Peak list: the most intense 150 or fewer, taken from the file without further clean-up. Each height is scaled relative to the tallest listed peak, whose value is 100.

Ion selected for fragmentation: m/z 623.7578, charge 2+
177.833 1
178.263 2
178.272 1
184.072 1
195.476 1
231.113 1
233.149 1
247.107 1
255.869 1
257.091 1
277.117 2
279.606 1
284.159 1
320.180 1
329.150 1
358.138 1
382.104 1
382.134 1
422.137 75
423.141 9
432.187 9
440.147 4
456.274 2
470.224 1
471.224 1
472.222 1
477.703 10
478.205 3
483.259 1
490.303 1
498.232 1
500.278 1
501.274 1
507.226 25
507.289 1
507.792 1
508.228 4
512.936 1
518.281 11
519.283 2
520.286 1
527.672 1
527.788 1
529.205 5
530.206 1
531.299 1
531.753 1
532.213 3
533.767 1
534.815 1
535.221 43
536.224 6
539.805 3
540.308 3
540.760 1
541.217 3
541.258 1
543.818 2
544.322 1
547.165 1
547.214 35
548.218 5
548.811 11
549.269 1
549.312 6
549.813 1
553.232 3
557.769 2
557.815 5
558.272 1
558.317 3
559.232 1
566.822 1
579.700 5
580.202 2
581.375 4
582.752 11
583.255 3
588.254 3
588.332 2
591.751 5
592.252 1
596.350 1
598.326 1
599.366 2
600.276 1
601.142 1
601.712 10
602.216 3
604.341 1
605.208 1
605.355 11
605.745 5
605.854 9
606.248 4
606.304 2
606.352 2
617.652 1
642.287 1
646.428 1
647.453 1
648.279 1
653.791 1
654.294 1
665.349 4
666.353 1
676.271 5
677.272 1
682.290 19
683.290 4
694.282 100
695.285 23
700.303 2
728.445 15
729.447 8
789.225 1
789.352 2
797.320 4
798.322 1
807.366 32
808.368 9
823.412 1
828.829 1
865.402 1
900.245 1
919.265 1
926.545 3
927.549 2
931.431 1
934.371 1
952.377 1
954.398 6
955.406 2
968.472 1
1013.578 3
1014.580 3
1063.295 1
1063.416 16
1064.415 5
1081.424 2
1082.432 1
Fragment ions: y3+ +HEF 432.187, y4+ +D 547.214, y5+ +F 694.282, y6+ +I 807.366, y7+ +M[Oxidation] 954.398, y7++ 477.703, y8++ +Y 559.232, b3+ +EYM[Oxidation] 440.147, b4+ +I 553.232, b5+ +F 700.303, b7+ +DH 952.377, b8+ +E 1081.424, b8++ 541.217, y2-H2O+ 277.117, y4-H2O+ 529.205, y5-H2O+ 676.271, y6-H2O+ 789.352, b3-H2O+ 422.137, b4-H2O+ 535.221, b5-H2O+ 682.290, b6-H2O+ 797.320, b7-H2O+ 934.371, b8-H2O+ 1063.416, b8-H2O++ 532.213, internal-DHE 382.134, b3-H2O+ 13C 423.141, y7++ 13C 478.205, y4-H2O+ 13C 530.206, b4-H2O+ 13C 536.224, y4+ 13C 548.218, y5-H2O+ 13C 677.272, b5-H2O+ 13C 683.290, y5+ 13C 695.285, b6-H2O+ 13C 798.322, y6+ 13C 808.368, y7+ 13C 955.406, b8-H2O+ 13C 1064.415, b8+ 13C 1082.432
Plausible peptides:
#1 EYM[Oxidation]IFDHEF, very strong
Precursor mass error: -0.1 ppm
Matched intensity: 64%
Bonds covered: 8 of 8
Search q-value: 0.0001
Species: Homo sapiens
Another precursor seems to contribute: LPRTIFPTSTI, charge 2, m/z 623.36; its peaks: y2+ 233.149, y3+ 320.180, y5+ 518.281, b5+ 581.375, y6+ 665.349, b6+ 728.445, b8+ 926.545, b9+ 1013.578

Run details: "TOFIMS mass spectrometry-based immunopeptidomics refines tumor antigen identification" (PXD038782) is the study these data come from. The analysed material came from Homo sapiens. The sample: extract: HLA ligand immunoaffinity purification; method: Orbitrap Fusion Lumos DDA. The workflow contained no protease digestion step. Fragmented by CID.